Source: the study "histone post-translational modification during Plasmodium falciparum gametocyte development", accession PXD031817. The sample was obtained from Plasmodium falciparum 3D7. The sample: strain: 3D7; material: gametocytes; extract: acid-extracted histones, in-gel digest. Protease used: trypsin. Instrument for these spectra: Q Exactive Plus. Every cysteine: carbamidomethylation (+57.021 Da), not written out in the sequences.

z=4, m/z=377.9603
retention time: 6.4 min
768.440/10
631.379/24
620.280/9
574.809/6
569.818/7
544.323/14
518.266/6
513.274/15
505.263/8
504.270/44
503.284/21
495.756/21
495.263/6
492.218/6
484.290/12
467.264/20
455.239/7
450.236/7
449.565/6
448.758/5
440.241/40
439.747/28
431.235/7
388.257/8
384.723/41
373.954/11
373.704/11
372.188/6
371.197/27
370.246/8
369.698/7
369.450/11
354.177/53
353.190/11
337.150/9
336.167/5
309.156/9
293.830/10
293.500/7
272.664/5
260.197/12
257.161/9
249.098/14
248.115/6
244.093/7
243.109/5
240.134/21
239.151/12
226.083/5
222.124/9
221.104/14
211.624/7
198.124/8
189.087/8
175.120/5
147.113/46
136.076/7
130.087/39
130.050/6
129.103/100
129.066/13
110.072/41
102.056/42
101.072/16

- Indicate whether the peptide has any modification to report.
  The answer is no.

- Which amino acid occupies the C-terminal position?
  K, that is, lysine.

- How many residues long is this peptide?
  It contains 12 residues.

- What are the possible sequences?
  * KQNLEQHKDQLK 99%

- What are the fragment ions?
  immonium Q 101.072
immonium E 102.056
immonium H 110.072
y1-H2O 129.103
y1-NH3 130.087
y1 147.113
b2-H2O 239.151
b2-NH3 240.134
internal QN 243.109
internal DQ 244.093
b2 257.161
y2 260.197
b3-H2O 353.190
b3-NH3 354.177
y3-H2O 370.246
internal KDQ 372.188
prec-NH3^4+ 373.704
prec-NH3^4+ 13C 373.954
y6^2+ 384.723
y3 388.257
y7-H2O^2+ 439.747
y7-NH3^2+ 440.241
y7^2+ 448.758
b4-NH3 467.264
b4 484.290
b8-NH3^2+ 495.263
y4 503.284
y8-H2O^2+ 504.270
y8^2+ 513.274
y9^2+ 569.818
y5 631.379
y6 768.440

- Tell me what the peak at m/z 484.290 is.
  The peak at m/z 484.290 is b4: the first 4 residues (KQNL), charge 1+.

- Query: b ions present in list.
  b2 and b4.

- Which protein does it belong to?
  Structural maintenance of chromosomes protein 3 homolog (PFD0685c, Q8I1U7), residues 747 to 758.